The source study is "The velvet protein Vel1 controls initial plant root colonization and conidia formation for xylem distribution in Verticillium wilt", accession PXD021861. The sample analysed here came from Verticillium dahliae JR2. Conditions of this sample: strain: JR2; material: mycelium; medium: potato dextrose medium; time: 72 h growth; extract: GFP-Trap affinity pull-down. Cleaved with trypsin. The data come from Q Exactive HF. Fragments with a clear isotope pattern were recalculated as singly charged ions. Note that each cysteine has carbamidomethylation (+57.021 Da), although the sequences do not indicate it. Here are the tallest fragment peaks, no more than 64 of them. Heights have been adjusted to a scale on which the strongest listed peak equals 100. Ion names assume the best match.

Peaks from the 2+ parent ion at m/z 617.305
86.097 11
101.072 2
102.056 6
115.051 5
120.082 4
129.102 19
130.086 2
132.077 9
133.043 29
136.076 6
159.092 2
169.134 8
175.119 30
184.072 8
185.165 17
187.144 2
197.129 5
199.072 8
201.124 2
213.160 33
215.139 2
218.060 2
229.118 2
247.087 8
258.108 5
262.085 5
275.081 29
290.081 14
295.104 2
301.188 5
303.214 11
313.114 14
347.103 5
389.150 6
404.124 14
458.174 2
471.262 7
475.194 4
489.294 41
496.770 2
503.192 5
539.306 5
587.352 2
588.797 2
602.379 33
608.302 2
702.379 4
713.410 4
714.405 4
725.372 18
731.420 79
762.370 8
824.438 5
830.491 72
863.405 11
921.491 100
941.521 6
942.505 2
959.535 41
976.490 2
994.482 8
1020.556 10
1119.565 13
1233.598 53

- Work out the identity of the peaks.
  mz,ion
86.097,L/I immonium
102.056,E immonium
115.051,b_2
133.043,C(cam) immonium
159.092,W immonium
175.119,y_1
201.124,EV-28 internal
218.060,GC internal
229.118,EV internal
247.087,a_3
262.085,CE-28 internal
275.081,b_3
290.081,CE internal
303.214,y_2
347.103,GCE internal
389.150,CEV internal
404.124,b_4
471.262,y_7-18^2
489.294,y_3
503.192,b_5
588.797,y_9^2
602.379,y_4
608.302,prec-18^2
713.410,y_5-18
731.420,y_5
830.491,y_6
941.521,y_7-18
942.505,y_7-17
959.535,y_7
1119.565,y_8

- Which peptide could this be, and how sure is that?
  GGCEVEIWKR, firm

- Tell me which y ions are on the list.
  y1, y2, y3, y4, y5, y6, y7, y8 and y9.

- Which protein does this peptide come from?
  Acyl-CoA desaturase (VDGE_08975, A0A2J8FCU2), residues 425 to 434 (other genes whose proteins hold it: 1).

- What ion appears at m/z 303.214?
  Peak m/z 303.214 -> y_2: the last 2 residues (KR), charge 1+.

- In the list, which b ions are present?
  b2, b3, b4 and b5.